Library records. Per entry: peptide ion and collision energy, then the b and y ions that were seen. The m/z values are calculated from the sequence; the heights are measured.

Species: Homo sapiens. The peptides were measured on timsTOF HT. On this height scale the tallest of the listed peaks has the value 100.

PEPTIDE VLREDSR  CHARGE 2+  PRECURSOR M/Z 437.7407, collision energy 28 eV
262.151 -- 100 [y(2)],
613.330 -- 89 [b(5)],
506.221 -- 47 [y(4)],
662.322 -- 40 [y(5)],
700.362 -- 32 [b(6)],
369.261 -- 26 [b(3)],
498.303 -- 24 [b(4)],
377.178 -- 16 [y(3)],
775.406 -- 14 [y(6)]

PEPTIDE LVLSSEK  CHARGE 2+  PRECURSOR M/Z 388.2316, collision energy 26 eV
563.304 -- 100 [y(5)],
450.219 -- 46 [y(4)],
662.372 -- 37 [y(6)],
363.187 -- 21 [y(3)],
276.155 -- 6 [y(2)],
213.160 -- 3 [b(2)]

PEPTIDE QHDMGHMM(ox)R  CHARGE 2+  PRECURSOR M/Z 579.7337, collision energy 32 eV
647.275 -- 100 [y(5)],
453.195 -- 92 [y(3)],
778.316 -- 57 [y(6)],
893.343 -- 51 [y(7)],
837.313 -- 36 [b(7)]

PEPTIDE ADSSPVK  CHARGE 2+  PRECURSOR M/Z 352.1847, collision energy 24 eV
632.325 -- 100 [y(6)],
517.298 -- 84 [y(5)],
343.234 -- 50 [y(3)],
430.266 -- 44 [y(4)],
246.181 -- 5 [y(2)],
361.135 -- 4 [b(4)],
458.188 -- 2 [b(5)]